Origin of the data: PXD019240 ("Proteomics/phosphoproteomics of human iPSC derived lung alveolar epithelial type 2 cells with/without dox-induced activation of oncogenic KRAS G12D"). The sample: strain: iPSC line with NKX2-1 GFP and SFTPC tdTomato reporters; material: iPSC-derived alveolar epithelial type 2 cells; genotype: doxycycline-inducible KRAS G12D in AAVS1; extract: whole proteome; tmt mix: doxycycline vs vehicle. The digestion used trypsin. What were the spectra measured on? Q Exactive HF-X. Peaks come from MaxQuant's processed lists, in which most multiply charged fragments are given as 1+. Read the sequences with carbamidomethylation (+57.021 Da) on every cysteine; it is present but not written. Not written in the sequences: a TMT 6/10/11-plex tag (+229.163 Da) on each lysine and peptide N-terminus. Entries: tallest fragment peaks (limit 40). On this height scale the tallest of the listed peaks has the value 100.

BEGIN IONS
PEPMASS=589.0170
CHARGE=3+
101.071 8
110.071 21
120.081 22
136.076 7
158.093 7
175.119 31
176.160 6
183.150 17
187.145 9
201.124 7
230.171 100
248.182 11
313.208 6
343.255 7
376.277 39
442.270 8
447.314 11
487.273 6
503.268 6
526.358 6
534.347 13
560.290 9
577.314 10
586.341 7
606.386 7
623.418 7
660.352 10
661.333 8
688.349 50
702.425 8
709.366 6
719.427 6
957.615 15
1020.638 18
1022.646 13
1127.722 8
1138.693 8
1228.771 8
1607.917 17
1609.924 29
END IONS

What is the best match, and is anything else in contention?
* LKQEVATFSQR (prob. 0.99)

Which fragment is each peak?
{"175.119": "y1", "709.366": "y6", "343.255": "b1", "957.615": "b4", "1127.722": "b6", "1228.771": "b7", "158.093": "y1-NH3", "101.071": "imm(Q)", "120.081": "imm(F)", "230.171": "intact tag"}

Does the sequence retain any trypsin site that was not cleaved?
1 in total, after K2.

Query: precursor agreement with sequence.
Against the calculated m/z of 589.0173, the error is -0.4 ppm.